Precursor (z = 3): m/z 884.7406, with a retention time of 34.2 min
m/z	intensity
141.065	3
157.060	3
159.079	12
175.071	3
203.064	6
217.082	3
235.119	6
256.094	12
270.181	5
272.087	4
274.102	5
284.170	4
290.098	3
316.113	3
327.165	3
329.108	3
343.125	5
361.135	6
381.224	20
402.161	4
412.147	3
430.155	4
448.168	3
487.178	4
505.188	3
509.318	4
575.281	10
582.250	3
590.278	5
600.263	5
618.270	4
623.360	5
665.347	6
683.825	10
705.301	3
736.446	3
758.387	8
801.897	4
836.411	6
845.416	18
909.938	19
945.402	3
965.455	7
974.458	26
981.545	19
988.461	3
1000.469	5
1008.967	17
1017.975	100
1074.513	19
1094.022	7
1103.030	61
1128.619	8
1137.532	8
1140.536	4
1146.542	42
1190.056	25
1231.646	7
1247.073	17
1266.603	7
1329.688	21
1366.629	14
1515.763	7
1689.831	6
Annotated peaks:
284.170,y2
381.224,y3
509.318,y4
623.360,y5
736.446,y6
981.545,y9
1128.619,y10
1329.688,y12
665.347,y12++
1515.763,y13
758.387,y13++
801.897,y14++
1689.831,y15
845.416,y15++
909.938,y16++
974.458,y17++
1017.975,y18++
1074.513,y19++
1103.030,y20++
1146.542,y21++
1190.056,y22++
274.102,b3
361.135,b4
448.168,b5
505.188,b6
618.270,b7
705.301,b8
836.411,y15-H2O++
965.455,y17-H2O++
1008.967,y18-H2O++
1094.022,y20-H2O++
1137.532,y21-H2O++
141.065,b2-H2O
256.094,b3-H2O
343.125,b4-H2O
430.155,b5-H2O
487.178,b6-H2O
600.263,b7-H2O
590.278,a7
157.060,int SS-H2O
175.071,int SS
203.064,int SD
217.082,int SE
235.119,int PH
272.087,int SDS-H2O
290.098,int SDS
Best candidate: ASDSSGLSEESSWSNFTGSLNKPHK [99%]
Mods: none
Elemental formula: C112H170N32O43
Calculated monoisotopic mass: 2651.2100 Da
Intensity explained: 83%
Bond coverage: 18 of 24
Neutral mass: 2651.200 Da

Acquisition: The sample was obtained from Arabidopsis thaliana. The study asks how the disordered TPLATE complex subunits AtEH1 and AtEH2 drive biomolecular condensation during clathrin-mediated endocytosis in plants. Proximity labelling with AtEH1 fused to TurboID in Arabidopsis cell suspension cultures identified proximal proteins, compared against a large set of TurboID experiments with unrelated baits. The peptides result from digestion with trypsin. Measurements were performed with Q Exactive as the instrument.